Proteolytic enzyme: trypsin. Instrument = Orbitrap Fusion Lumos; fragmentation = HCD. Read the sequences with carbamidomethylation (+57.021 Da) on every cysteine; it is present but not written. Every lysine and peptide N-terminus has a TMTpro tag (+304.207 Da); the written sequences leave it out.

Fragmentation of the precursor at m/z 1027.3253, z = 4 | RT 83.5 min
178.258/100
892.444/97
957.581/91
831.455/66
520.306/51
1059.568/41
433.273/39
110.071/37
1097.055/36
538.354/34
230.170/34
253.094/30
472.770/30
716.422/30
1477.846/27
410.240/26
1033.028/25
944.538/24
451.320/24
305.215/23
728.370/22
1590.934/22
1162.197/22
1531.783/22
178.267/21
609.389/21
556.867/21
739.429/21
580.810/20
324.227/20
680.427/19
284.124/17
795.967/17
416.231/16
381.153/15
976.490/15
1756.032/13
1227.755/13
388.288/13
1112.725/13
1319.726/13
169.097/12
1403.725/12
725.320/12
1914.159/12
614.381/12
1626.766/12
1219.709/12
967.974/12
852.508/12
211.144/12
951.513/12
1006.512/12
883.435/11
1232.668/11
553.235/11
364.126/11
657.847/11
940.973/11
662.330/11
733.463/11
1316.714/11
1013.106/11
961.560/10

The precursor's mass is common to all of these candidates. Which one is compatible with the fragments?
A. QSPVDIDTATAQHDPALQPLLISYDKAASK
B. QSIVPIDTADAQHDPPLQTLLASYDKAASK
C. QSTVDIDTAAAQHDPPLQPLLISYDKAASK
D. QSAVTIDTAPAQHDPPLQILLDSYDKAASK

A, sequence QSPVDIDTATAQHDPALQPLLISYDKAASK. Matched b and y ions by option: 30 for A, 12 for B, 20 for C and 12 for D.

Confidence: 0.99
What each peak is:
mz,ion
110.071,imm(H)
169.097,int(PA)
211.144,int(PL)
253.094,int(HD)
284.124,int(DPA)
305.215,cleaved tag
324.227,int(PLL)
381.153,int(QHD)
410.240,int(PALQ)
433.273,b1
451.320,y1
520.306,b2
538.354,y2
556.867,y5++
609.389,y3
614.381,y6++
680.427,y4
716.422,b4
739.429,y8++
795.967,y9++
831.455,b5
852.508,y10++
883.435,b14-H2O++
892.444,b14++
940.973,b15++
944.538,b6
957.581,y12++
967.974,b16-NH3++
976.490,b16++
1013.106,y13-NH3++
1033.028,b17++
1059.568,b7
1097.055,b18++
1112.725,y5
1162.197,y16++
1219.709,y17++
1227.755,y6
1403.725,b11
1477.846,y8
1531.783,b12
1590.934,y9
1914.159,y12